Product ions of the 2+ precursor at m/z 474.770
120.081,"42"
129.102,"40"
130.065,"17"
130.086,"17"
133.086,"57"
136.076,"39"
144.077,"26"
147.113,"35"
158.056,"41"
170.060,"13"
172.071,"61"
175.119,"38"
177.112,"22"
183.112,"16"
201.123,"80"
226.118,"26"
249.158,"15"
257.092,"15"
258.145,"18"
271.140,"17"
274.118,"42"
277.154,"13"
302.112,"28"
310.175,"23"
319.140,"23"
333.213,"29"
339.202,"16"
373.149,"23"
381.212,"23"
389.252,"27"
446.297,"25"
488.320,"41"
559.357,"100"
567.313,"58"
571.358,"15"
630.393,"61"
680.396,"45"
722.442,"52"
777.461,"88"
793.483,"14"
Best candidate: [Carbamyl]-QFAAVLTR
Confidence: fairly high
Mods: carbamylation on the N-terminus
Elemental formula: C42H69N13O12
Theoretical neutral mass: 947.5189 Da
Backbone bonds with an ion: 6 of 7
Species: Homo sapiens
Precursor neutral mass: 947.525 Da
Order taken from the database: L6-T7
Peaks accounted for:
120.081,"42" [imm(F)]
129.102,"40" [unassigned]
130.065,"17" [unassigned]
130.086,"17" [unassigned]
133.086,"57" [unassigned]
136.076,"39" [unassigned]
144.077,"26" [a1]
147.113,"35" [unassigned]
158.056,"41" [unassigned]
170.060,"13" [unassigned]
172.071,"61" [b1]
175.119,"38" [y1]
177.112,"22" [unassigned]
183.112,"16" [unassigned]
201.123,"80" [unassigned]
226.118,"26" [unassigned]
249.158,"15" [unassigned]
257.092,"15" [unassigned]
258.145,"18" [unassigned]
271.140,"17" [unassigned]
274.118,"42" [unassigned]
277.154,"13" [unassigned]
302.112,"28" [b2-NH3]
310.175,"23" [unassigned]
319.140,"23" [b2]
333.213,"29" [unassigned]
339.202,"16" [unassigned]
373.149,"23" [b3-NH3]
381.212,"23" [unassigned]
389.252,"27" [y3]
446.297,"25" [unassigned]
488.320,"41" [y4]
559.357,"100" [y5]
567.313,"58" [unassigned]
571.358,"15" [unassigned]
630.393,"61" [y6]
680.396,"45" [unassigned]
722.442,"52" [unassigned]
777.461,"88" [y7]
793.483,"14" [unassigned]

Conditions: The biological source of the sample is Homo sapiens. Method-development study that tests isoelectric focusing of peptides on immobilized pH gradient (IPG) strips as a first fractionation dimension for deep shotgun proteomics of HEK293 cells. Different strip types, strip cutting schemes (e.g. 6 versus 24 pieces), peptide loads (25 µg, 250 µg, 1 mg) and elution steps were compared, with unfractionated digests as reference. Recorded for this sample: run type: fraction series; strain: HEK293; material: cells; dose: 250 µg peptide; fraction: 05. The protease used was trypsin. Fragmentation was carried out by HCD.